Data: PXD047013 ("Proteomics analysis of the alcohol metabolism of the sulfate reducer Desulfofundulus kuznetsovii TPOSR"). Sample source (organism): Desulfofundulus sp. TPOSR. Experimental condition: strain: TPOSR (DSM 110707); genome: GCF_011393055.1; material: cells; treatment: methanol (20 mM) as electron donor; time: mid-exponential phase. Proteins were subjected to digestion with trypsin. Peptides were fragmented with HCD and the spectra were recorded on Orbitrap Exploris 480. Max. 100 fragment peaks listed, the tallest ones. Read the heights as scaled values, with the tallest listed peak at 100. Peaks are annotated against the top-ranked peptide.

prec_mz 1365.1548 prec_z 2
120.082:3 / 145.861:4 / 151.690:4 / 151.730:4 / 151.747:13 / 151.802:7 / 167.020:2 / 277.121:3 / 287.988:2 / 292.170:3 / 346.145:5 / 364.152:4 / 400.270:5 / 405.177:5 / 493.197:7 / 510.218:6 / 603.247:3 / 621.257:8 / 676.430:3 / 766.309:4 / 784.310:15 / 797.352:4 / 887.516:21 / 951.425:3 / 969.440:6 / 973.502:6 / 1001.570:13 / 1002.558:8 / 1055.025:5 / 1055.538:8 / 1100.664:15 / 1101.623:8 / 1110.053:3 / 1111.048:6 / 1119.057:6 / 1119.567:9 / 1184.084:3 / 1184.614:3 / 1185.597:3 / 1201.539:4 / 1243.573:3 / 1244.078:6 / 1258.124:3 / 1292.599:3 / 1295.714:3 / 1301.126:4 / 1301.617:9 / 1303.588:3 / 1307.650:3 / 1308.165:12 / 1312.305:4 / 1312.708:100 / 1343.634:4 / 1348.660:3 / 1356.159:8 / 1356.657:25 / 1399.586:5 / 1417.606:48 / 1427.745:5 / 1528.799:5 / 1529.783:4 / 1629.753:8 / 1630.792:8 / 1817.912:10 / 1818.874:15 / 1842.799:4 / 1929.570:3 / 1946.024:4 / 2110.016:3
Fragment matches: 1312.71 y11; 1417.61 b12; 1356.66 prec-NH3^2; 887.52 y7; 784.31 b6; 1001.57 y8; 1817.91 y16; 1119.57 y19^2+i; 621.26 b5; 1356.16 prec-H2O^2; 493.20 b4; 969.44 b8; 973.50 y17^2; 1244.08 b21^2+i; 1119.06 y19^2; 1528.80 y13; 1427.75 y12; 1399.59 b12-H2O; 400.27 y3; 346.15 b3-H2O; 1055.03 y18^2; 405.18 int(FEQ); 1201.54 b10; 364.15 b3; 1946.02 y17; 766.31 b6-H2O; 1842.80 b16; 1243.57 b21^2; 1110.05 y19-H2O^2; 676.43 y5; 951.43 b8-H2O; 120.08 F immonium; 603.25 b5-H2O; 1307.65 y22^2; 277.12 int(FE); 292.17 int(YK)
Top hit: DTFEQYKGMTTDPDVNPNYIRPK, probability 0.99
Modified residues: none
Explained intensity: 66%
Bond coverage: 15 of 22
From protein: Adenylylsulfate reductase subunit A (SAMN02745219_03058, A0A1M6L506)
Observed mass: 2728.295 Da
Cleavage: one end was not made by the enzyme